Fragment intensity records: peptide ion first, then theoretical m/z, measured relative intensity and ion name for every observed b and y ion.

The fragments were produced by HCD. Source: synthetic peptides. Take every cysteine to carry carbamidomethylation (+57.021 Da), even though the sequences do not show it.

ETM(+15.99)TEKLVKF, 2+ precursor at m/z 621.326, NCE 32
166.086 20 y1
231.098 6 b2
294.181 100 y2
378.133 5 b3
393.250 9 y3
479.181 5 b4
506.281 5 y8^2
556.805 10 y9^2
634.429 11 y5
736.318 4 b6
763.471 13 y6
849.402 21 b7
864.519 19 y7
1011.554 7 y8
1112.602 6 y9

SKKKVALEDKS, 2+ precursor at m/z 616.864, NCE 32
216.134 45 b2
234.145 37 y2
344.229 13 b3
349.172 26 y3
478.214 13 y4
500.295 16 b9^2
509.301 20 y9^2
564.343 100 b10^2
571.393 23 b5
573.348 22 y10^2
591.298 12 y5
662.336 35 y6
755.514 17 b7
761.404 35 y7
884.556 50 b8
889.499 47 y8
999.583 55 b9
1017.594 47 y9

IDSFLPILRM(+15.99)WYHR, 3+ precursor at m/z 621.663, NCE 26
175.119 3 y1
229.118 27 b2
316.150 4 b3
463.219 9 b4
644.343 87 y9^2
700.885 24 y10^2
774.419 21 y11^2
786.440 17 b7
817.935 100 y12^2
875.448 65 y13^2

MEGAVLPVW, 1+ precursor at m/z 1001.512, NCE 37
205.097 67 y1
261.090 46 b2
304.166 42 y2
318.112 100 b3
389.149 84 b4
401.218 41 y3
488.217 15 b5
514.302 11 y4

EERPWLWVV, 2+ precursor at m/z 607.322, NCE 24
118.086 9 y1
217.155 38 y2
403.234 5 y3
415.194 3 b3
499.248 43 b7^2
548.782 46 b8^2
698.326 6 b5
811.410 44 b6
997.489 100 b7
1096.557 21 b8

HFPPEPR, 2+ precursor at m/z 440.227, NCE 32
175.119 6 y1
249.637 1 y4^2
272.172 41 y2
285.135 47 b2
298.164 5 y5^2
401.214 2 y3
498.267 9 y4
595.320 100 y5
608.283 1 b5
742.388 12 y6

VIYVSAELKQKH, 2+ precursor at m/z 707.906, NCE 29
156.077 100 y1
213.160 66 b2
284.172 8 y2
376.223 67 b3
412.230 9 y3
427.248 1 y7^2
470.764 15 y8^2
475.292 9 b4
520.298 17 y9^2
540.325 13 y4
562.324 4 b5
601.830 78 y10^2
630.372 1 b11^2
633.361 3 b6
653.409 13 y5
658.372 18 y11^2
762.403 9 b7
782.452 11 y6
853.489 17 y7
875.487 4 b8
940.521 64 y8
1003.582 3 b9
1039.589 25 y9
1131.641 8 b10
1202.653 35 y10
1259.736 21 b11
1315.737 1 y11